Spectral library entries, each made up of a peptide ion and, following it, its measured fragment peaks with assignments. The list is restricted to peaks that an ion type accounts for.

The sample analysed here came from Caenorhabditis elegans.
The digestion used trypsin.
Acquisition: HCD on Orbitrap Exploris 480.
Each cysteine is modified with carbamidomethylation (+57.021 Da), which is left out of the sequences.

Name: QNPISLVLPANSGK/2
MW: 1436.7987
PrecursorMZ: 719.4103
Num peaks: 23
129.1018 30 y1-H2O+
147.1119 27 y1+
173.1286 14 internal IS-CO
183.1484 30 internal PI-CO
184.0707 15 internal NS-H2O
185.1636 53 internal LV-CO
201.1222 16 internal IS
202.0817 27 internal NS
211.1442 21 internal PI
213.1588 36 internal LV
225.0972 18 b2-H2O+
226.0820 24 b2-NH3+
243.1079 39 b2+
323.1317 21 b3-NH3+
436.2184 22 b4-NH3+
573.2969 100 y6+
686.3743 42 y7+
710.3904 19 prec-H2O++
710.8990 23 prec-NH3++
785.4466 44 y8+
898.5363 28 y9+
985.5718 71 y10+
1195.7015 50 y12+
Confidence in the match: 90%

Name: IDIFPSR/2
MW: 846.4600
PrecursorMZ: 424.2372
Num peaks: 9
120.0796 28 immonium F
175.1178 18 y1+
201.1219 49 a2+
229.1170 65 b2+
342.1770 29 y3-NH3+
359.2009 80 y3+
506.2713 65 y4+
619.3531 80 y5+
734.3806 100 y6+
Confidence in the match: 99%

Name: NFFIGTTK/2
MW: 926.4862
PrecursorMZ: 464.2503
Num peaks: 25
120.0801 100 immonium F
129.1017 27 y1-H2O+
130.0858 12 y1-NH3+
143.1171 29 internal IG-CO
147.1119 24 y1+
171.1121 12 internal IG
185.0911 5 internal TT-H2O
203.1026 15 internal TT
230.1496 6 y2-H2O+
233.1637 9 internal FI-CO
234.1223 89 a2+
248.1593 18 y2+
261.1578 5 internal FI
262.1167 14 b2+
267.1490 6 internal FF-CO
295.1414 5 internal FF
318.1797 4 internal FIG
349.2054 8 y3+
388.2177 11 y4-H2O+
406.2269 47 y4+
409.1889 8 b3+
519.3129 41 y5+
648.3711 7 y6-H2O+
666.3782 73 y6+
813.4470 6 y7+
Confidence in the match: 99%